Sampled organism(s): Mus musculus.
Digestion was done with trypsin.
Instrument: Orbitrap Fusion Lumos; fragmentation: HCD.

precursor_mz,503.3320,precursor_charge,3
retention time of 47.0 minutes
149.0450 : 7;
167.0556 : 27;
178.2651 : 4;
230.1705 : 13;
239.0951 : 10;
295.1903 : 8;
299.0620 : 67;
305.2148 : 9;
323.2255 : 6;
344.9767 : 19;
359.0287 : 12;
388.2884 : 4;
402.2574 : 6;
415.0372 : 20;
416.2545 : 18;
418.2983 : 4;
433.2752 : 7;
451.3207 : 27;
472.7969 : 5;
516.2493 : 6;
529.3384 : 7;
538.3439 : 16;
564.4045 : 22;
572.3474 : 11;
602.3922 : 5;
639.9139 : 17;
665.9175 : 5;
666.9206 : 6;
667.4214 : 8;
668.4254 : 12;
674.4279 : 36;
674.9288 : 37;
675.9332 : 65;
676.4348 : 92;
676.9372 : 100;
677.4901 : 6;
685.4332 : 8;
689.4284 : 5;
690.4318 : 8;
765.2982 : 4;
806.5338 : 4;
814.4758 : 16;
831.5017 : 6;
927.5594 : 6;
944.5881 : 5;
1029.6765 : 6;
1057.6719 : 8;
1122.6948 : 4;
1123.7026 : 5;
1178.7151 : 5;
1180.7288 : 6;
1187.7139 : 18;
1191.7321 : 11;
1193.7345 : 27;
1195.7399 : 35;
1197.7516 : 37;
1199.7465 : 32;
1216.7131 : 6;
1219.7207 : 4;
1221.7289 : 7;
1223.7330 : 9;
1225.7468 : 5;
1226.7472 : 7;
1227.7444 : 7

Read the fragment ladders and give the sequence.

Precursor m/z 503.3320, charge 3+, neutral mass 1506.974 Da.

The y ions, taken from the C-terminus, build up from water plus a proton (19.018):
y1 451.3207: +432.3029 = K(+304.21)
y2 564.4045: +113.0838 = L/I
y3 677.4901: +113.0856 = L/I
y4 806.5338: +129.0437 = E
Between the last y ion and the whole peptide (MH+): 701.45 = an unresolved gap

b series, N-terminal residue first, counted from a proton (1.007):
b1 433.2752: +432.2679 = Q with the terminal +304.21
b ion 831.5017: +398.2265 = an unresolved gap
b ion 944.5881: +113.0864 = L/I
b ion 1057.6719: +113.0838 = L/I
Difference between MH+ less water and the last b ion: 432.30 = K(+304.21)

The complement of y 806.5338 lies 269.18 from b 433.2752: possibly L/I + R (order not shown)

From these steps alone: [+304.2071]-Q<269.18>ELLK[+304.2071]. L = Leu or Ile.

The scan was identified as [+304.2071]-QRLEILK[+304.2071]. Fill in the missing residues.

RL accounts for the 269.18 gap (calc. 269.185).
The peptide's calculated mass is 1506.974 Da.

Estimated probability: 90%
Could also be: [+304.2071]-QRLELLK[+304.2071] 10%
Assigned peaks, taking the likeliest candidate:
- 451.3207: y1 +K[+304.2071]
- 564.4045: y2 +L
- 677.4901: y3 +I
- 806.5338: y4 +E
- 433.2752: b1 +[+304.2071]-Q
- 295.1903: b2^2 +R
- 831.5017: b4 +LE
- 416.2545: b4^2
- 944.5881: b5 +I
- 472.7969: b5^2
- 1057.6719: b6 +L
- 529.3384: b6^2
- 572.3474: b2-NH3
- 685.4332: b3-NH3
- 814.4758: b4-NH3
- 927.5594: b5-NH3
- 1029.6765: a6
- 305.2148: intact tag